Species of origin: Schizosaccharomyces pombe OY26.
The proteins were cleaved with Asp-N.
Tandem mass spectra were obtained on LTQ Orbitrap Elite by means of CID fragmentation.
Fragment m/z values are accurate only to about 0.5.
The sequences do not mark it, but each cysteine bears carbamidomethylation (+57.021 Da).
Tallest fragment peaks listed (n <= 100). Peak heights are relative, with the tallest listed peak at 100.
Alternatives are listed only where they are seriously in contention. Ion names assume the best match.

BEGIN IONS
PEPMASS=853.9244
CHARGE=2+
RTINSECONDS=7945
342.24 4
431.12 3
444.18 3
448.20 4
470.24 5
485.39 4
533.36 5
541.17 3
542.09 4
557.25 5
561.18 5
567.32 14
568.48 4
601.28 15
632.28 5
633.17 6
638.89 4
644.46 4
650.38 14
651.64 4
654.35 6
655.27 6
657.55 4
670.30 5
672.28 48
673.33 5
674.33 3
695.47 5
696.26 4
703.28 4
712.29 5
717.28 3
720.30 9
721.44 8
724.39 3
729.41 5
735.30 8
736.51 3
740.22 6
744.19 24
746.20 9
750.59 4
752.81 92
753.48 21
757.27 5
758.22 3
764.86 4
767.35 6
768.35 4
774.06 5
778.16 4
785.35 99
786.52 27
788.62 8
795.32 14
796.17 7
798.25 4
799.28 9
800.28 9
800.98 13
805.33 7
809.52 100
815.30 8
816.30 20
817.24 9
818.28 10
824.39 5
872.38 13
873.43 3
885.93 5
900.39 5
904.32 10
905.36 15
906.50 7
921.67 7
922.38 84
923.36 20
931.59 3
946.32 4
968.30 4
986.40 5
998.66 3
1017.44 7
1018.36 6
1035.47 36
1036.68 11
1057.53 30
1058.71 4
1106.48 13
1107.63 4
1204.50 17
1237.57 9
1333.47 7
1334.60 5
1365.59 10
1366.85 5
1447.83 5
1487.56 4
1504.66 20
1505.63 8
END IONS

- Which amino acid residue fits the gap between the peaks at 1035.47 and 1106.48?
  Observed difference: 71.01. Matching residue: alanine (A). Residue mass: 71.04.

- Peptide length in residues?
  Number of residues: 16.

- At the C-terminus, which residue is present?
  Alanine (A).

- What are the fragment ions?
  650.38 y6
922.38 y9 +SNA
1035.47 y10 +I
1106.48 y11 +A
1237.57 y12 +M
1365.59 y13 +Q
342.24 b3 +DII
470.24 b4 +Q
601.28 b5 +M
672.28 b6 +A
785.35 b7 +I
872.38 b8 +S
986.40 b9 +N
1057.53 b10 +A
1204.50 b11 +F
1504.66 b14 +ENG
632.28 y6-H2O
703.28 y7-H2O
818.28 y8-NH3
904.32 y9-H2O
905.36 y9-NH3
1017.44 y10-H2O
654.35 b6-H2O
655.27 b6-NH3
767.35 b7-H2O
1487.56 b14-NH3
673.33 b6 isotope
786.52 b7 isotope
873.43 b8 isotope
906.50 y9-NH3 isotope
923.36 y9 isotope
1058.71 b10 isotope
1107.63 y11 isotope
1505.63 b14 isotope

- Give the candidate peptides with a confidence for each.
  DIIQMAISNAFENGLA
Estimated confidence: 0.99

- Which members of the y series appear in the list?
  y6, y9, y10, y11, y12 and y13.

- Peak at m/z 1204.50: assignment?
  The identity of the m/z 1204.50 peak is b11: the first 11 residues (DIIQMAISNAF), charge 1+.